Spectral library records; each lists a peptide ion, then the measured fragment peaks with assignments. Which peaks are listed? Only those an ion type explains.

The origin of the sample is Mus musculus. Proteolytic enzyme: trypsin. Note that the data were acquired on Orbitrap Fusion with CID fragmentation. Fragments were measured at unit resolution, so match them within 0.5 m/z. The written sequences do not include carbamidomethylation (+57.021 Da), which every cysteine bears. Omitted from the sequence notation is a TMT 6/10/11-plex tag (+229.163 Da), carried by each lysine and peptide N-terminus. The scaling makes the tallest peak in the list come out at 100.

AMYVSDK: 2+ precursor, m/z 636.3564
273.4 10 a1+
301.3 8 b1+
376.3 100 y1+
377.2 5 y1+ 13C
432.2 17 b2+
433.2 6 b2+ 13C
578.5 20 y3+
595.5 20 b3+
627.5 30 prec-H2O++
677.5 32 y4+
694.5 19 b4+
781.5 13 b5+
840.6 17 y5+
896.6 94 b6+
897.4 6 b6+ 13C
971.7 18 y6+
Posterior probability: 0.99